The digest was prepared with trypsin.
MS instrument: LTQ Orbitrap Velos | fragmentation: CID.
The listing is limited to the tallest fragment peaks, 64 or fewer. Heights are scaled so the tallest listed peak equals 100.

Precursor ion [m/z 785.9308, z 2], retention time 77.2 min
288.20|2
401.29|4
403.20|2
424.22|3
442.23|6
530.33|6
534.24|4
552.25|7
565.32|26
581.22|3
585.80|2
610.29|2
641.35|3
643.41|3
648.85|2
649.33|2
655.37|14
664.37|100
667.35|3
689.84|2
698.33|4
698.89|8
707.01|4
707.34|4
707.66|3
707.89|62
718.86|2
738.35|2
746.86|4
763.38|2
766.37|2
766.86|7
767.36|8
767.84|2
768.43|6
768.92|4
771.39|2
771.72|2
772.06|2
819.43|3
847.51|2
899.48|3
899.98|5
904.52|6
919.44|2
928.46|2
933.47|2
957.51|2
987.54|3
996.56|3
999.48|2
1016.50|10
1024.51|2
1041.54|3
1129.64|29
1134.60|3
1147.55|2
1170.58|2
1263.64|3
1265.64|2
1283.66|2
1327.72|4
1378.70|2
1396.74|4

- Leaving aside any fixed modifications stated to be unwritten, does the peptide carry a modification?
  No, nothing to report.

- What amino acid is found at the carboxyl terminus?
  R = arginine.

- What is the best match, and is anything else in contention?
  #1 GVSPTPQGGFIEIIR [very high]

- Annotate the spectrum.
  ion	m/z
y2	288.20
y3	401.29
b5-H2O	424.22
b5	442.23
y4	530.33
y10^2	565.32
y5	643.41
b7-H2O	649.33
y12-H2O^2	655.37
y12^2	664.37
b7	667.35
y13-H2O^2	698.89
b8-NH3	707.34
y13^2	707.89
b9-H2O	763.38
y7	847.51
y8	904.52
b10	928.46
b11-NH3	1024.51
b11	1041.54
y10	1129.64
b12	1170.58
b13-H2O	1265.64
b13	1283.66
y12	1327.72
b14	1396.74